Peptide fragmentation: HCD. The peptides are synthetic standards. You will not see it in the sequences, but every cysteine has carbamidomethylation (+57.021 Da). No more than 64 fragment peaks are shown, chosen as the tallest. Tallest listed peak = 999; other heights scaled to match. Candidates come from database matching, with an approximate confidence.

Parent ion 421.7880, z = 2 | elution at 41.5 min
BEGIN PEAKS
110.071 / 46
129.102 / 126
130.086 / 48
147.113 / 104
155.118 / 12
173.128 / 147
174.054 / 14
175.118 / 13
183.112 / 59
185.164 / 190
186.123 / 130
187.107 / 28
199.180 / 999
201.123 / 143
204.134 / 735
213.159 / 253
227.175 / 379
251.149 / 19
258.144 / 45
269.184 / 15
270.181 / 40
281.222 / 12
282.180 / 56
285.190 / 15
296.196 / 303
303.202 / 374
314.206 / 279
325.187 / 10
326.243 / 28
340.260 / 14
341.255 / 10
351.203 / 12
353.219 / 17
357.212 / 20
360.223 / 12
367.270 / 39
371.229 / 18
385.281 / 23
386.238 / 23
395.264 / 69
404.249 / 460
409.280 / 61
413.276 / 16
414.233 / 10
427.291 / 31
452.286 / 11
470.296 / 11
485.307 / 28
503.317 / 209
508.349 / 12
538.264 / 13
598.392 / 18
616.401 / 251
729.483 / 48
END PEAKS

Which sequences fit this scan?
LLLVTVGK (0.99)

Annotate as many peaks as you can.
199.18 a2 | 204.13 y2 | 404.25 y4 | 227.18 b2 | 303.20 y3 | 296.20 LVT-H2O internal | 314.21 LVT internal | 213.16 LV internal | 616.40 y6 | 503.32 y5 | 185.16 LV-CO internal | 173.13 VT-CO internal | 201.12 VT internal | 186.12 y2-H2O | 129.10 y1-H2O | 147.11 y1 | 183.11 VT-H2O internal | 729.48 y7 | 130.09 y1-NH3 | 258.14 TVG internal | 427.29 LLVT internal | 326.24 LLV internal | 187.11 y2-NH3 | 485.31 y5-H2O | 386.24 y4-H2O | 357.21 VTVG internal | 598.39 y6-H2O | 413.28 precursor-NH3^2+ | 285.19 y3-H2O | 340.26 b3